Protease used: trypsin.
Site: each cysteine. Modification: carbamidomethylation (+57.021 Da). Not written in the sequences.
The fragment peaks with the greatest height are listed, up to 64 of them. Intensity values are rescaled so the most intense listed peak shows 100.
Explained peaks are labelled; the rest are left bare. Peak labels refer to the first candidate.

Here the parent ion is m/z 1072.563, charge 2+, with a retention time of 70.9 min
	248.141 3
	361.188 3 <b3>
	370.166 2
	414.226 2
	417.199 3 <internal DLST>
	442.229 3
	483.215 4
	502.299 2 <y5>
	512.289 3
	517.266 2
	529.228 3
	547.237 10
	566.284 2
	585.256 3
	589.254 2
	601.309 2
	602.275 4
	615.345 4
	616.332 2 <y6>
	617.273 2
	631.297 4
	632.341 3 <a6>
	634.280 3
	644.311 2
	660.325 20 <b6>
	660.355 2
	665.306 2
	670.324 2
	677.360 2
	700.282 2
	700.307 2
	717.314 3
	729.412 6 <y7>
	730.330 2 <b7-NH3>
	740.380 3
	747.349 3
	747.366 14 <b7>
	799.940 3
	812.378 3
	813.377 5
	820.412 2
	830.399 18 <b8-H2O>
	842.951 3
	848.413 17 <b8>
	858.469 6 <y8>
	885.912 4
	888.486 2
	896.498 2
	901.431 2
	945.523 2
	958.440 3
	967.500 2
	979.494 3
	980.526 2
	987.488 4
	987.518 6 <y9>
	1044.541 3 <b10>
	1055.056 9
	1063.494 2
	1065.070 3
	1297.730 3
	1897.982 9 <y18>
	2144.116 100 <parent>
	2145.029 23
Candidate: FVNADLSTPVIEELNAQGVK
Confidence in the match: almost certain, 99%
Modifications: none
Formula: C95H154N24O32
Theoretical neutral mass: 2143.1161 Da
Bond coverage: 11 of 19
Precursor neutral mass: 2143.111 Da